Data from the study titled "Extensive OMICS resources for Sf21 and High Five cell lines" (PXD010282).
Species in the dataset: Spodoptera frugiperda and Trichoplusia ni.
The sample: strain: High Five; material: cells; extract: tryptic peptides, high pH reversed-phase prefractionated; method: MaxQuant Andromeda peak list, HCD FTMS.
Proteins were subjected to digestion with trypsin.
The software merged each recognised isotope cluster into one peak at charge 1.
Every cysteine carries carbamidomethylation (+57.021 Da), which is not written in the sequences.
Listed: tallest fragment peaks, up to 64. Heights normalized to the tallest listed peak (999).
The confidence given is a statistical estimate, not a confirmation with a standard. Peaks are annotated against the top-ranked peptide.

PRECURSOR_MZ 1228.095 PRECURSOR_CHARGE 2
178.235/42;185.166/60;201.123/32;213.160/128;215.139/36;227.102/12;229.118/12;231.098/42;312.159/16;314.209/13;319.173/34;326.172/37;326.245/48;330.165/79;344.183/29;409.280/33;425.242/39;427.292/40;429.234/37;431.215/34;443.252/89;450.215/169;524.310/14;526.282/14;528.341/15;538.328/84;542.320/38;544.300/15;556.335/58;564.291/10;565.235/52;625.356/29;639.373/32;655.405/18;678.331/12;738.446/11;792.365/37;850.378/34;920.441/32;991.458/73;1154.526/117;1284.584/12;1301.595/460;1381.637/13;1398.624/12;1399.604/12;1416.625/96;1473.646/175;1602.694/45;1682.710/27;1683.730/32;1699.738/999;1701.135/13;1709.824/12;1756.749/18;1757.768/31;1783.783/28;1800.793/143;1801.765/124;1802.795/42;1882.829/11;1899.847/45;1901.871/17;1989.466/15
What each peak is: y15 1699.738; y11 1301.595; y13 1473.646; y4 450.215; y16 1800.793; b2 213.160; y10 1154.526; y12 1416.625; int ITEV 443.252; b5-18 538.328; int TEV 330.165; y9 991.458; a2 185.166; b5 556.335; y5 565.235; b3 326.245; y14 1602.694; y17 1899.847; int TE 231.098; b4 427.292; y7 792.365; int ITE-18 326.172; int IT 215.139; y3 319.173; int TEVT 431.215; y15(2+) 850.378; b4-18 409.280; int VT 201.123; int ITE 344.183; y16-17 1783.783; y15-17 1682.710; b6 655.405; int TEV-18 312.159; a5 528.341; y12-17 1399.604; int EV 229.118; y12-18 1398.624; int PE 227.102; y11-17 1284.584; y6 678.331; y17-17 1882.829; b7-18 738.446
Proposed peptide: VIITEVTPEGN(+0.98)FYAQNIDMGSR
Probability: 0.99
Chemical formula: C107H167N27O37S; Explained intensity: 85%; Species: Trichoplusia ni